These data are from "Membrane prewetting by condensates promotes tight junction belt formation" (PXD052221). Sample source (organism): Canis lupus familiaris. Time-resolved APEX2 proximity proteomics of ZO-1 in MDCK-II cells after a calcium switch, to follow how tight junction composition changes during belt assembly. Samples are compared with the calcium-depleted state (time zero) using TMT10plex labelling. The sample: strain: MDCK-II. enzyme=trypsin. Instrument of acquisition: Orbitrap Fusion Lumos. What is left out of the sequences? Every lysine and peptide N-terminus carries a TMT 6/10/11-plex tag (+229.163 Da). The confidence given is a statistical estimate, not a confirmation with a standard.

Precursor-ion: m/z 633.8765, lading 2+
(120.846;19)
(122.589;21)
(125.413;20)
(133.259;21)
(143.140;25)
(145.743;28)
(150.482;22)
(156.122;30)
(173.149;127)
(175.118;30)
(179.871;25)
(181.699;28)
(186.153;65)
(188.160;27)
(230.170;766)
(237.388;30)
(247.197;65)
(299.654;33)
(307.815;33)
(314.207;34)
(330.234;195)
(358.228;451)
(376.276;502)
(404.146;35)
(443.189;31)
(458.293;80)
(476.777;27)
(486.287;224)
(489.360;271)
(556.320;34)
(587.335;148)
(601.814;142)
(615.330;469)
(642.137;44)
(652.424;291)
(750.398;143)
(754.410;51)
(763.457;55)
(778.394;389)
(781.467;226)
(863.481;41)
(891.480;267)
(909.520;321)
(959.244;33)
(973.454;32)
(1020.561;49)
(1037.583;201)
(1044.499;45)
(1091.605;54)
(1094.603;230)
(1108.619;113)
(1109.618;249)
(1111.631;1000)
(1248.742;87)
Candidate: ANAEYIK
Confidence in the match: leaning, 80%
Neutral mass: 1265.738 Da
Ion assignments: {"y1": 376.28, "y2": 489.36, "y3": 652.42, "y4": 781.47, "b3": 486.29, "b4": 615.33, "b5": 778.39, "b6": 891.48, "y4-18": 763.46, "a3": 458.29, "a4": 587.34, "a5": 750.40, "a6": 863.48, "intact tag": 230.17}